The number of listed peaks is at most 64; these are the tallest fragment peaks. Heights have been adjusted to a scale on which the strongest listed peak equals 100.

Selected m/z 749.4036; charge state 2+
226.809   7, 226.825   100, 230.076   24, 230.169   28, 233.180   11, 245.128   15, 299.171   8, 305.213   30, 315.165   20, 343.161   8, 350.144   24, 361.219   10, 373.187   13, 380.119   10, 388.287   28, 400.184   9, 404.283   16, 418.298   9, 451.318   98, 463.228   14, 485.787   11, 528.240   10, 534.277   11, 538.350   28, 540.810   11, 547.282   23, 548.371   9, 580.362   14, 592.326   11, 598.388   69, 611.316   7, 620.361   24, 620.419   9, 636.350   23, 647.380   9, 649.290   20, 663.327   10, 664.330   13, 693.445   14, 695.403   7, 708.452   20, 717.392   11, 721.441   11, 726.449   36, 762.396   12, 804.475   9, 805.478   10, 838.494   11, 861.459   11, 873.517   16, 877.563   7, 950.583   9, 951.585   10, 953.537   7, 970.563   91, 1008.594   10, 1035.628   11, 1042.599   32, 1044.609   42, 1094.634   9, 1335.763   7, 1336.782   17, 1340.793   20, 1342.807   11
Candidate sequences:
1. GGDLGQPFQFK(+304.21) (prob. 0.99)
Modified residues: a TMTpro tag on K11 | Chemical formula: C63[13C]7H105N15[15N]2O19 | Calculated monoisotopic mass: 1496.7948 Da | Error: -1.4 ppm | Bonds covered: 8 of 10
Identified fragments:
| m/z | ion |
|---|---|
| 451.32 | y1 |
| 598.39 | y2 |
| 726.45 | y3 |
| 873.52 | y4 |
| 970.56 | y5 |
| 485.79 | y5^2 |
| 230.08 | b3 |
| 343.16 | b4 |
| 400.18 | b5 |
| 528.24 | b6 |
| 953.54 | y5-NH3 |
| 315.17 | a4 |
| 299.17 | internal LGQ |
| 373.19 | internal QPF |
| 305.21 | whole tag |

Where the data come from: The protease used was trypsin. The mass spectrometer used for acquisition was Orbitrap Fusion Lumos.